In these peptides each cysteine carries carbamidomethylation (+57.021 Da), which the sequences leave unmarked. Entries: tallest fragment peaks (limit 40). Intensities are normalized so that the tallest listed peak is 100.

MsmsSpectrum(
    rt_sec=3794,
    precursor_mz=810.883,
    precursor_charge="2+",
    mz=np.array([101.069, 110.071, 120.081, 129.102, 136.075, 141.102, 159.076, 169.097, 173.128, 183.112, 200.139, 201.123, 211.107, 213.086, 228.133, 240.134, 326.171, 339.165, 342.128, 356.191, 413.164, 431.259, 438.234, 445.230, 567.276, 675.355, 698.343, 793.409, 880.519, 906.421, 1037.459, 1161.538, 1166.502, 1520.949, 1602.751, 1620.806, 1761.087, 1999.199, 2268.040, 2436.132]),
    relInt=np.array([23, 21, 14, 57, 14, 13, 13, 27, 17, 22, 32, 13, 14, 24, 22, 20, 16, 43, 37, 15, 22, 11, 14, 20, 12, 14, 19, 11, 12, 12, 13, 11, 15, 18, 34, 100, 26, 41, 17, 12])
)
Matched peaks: 101.069 [a1+]; 200.139 [a2+]; 211.107 [b2-NH3+]; 228.133 [b2+]; 326.171 [internal PDL]; 339.165 [b3-NH3+]; 356.191 [b3+]; 438.234 [b4-NH3+]; 445.230 [y4+]; 567.276 [b5-NH3+]; 906.421 [y8+]; 1037.459 [y9+]; 1166.502 [y10+]
Suggested sequence: QVQVEMDMSKPDLT
Posterior probability: 90%
Mods: none; Monoisotopic mass: 1619.7535 Da; Intensity explained: 28%; Bonds covered: 6 of 13; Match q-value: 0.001; Protein match: Desmin (Des, P31001); Protein positions: 257-270; Species: Mus musculus; Observed mass: 1619.751 Da; Residues whose order the peaks leave open: Q1-V2, D7-K10, P11-T14

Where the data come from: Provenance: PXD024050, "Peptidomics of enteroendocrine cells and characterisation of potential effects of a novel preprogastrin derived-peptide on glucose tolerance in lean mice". Organism(s): Mus musculus. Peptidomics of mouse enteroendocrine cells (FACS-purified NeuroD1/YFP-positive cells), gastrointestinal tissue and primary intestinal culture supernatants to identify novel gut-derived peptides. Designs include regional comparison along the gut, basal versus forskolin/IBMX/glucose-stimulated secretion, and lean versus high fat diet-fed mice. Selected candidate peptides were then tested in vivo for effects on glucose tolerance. The peptides went into the measurement without being digested by a protease. Tandem mass spectra were obtained on Q Exactive.